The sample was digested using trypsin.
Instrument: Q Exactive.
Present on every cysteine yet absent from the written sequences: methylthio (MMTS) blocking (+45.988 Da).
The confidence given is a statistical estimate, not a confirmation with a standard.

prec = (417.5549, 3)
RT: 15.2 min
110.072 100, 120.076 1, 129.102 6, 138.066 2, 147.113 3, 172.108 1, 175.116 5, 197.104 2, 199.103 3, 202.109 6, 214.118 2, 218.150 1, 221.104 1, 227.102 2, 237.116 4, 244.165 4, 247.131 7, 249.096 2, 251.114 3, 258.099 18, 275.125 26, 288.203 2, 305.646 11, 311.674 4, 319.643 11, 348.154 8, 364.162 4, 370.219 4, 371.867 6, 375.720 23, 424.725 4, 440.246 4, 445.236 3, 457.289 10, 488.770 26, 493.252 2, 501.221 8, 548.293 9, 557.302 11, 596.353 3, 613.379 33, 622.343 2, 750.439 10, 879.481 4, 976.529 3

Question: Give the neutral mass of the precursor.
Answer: With 1.00728 as the proton mass, (m/z − 1.00728) × 3 = 1249.643 Da.

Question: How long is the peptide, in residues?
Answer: Residues: 11.

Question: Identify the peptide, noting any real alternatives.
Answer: HHPEHGVGRPK
Confidence in the match: 0.99

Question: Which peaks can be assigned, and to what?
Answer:
| m/z | ion |
|---|---|
| 147.113 | y1 |
| 244.165 | y2 |
| 457.289 | y4 |
| 613.379 | y6 |
| 750.439 | y7 |
| 375.720 | y7++ |
| 879.481 | y8 |
| 440.246 | y8++ |
| 976.529 | y9 |
| 488.770 | y9++ |
| 557.302 | y10++ |
| 371.867 | y10+++ |
| 275.125 | b2 |
| 138.066 | b2++ |
| 501.221 | b4 |
| 251.114 | b4++ |
| 319.643 | b5++ |
| 348.154 | b6++ |
| 129.102 | y1-H2O |
| 596.353 | y6-NH3 |
| 548.293 | y10-H2O++ |
| 247.131 | a2 |
| 214.118 | GVG internal |
| 227.102 | PE internal |
| 364.162 | HPE internal |
| 370.219 | GVGR internal |
| 110.072 | imm(H) |